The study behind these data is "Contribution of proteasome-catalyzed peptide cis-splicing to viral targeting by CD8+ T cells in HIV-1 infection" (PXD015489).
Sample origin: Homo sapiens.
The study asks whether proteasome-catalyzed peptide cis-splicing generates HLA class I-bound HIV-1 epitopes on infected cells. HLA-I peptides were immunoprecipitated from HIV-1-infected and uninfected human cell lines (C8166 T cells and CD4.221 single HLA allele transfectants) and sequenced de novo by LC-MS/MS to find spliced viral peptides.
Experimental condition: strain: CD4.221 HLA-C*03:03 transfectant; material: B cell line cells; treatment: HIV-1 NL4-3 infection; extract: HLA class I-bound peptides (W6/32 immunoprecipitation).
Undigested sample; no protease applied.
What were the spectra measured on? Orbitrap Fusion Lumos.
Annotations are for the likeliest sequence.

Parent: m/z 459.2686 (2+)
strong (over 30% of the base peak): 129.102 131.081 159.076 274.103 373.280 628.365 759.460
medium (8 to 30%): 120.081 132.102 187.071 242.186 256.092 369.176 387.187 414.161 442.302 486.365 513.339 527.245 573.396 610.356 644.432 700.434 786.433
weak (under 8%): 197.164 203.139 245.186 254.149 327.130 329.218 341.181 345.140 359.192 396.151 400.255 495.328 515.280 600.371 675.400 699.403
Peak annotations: y1 +L (132.10); y2 +I (245.19); y3 +K (373.28); y4 +I (486.37); y5 +S (573.40); y6 +A (644.43); y7 +D (759.46); b2 +SA (159.08); b3 +D (274.10); b4 +A (345.14); b8 (786.43); b3-18 (256.09); b4-18 (327.13); b5-18 (414.16); b6-18 (527.25); a2 (131.08); int. AD (187.07); int. IK (242.19); int. SIK (329.22); int. DASI (387.19); int. ASIK (400.26); int. SIKI (442.30)
Leading candidate: SADASIKIL 99%
Molecular formula: C40H72N10O14 | Precursor mass error: -0.3 ppm | Matched intensity: 69% | Bonds covered: 7 of 8 | Species: Homo sapiens | Order taken from the database: S1-A2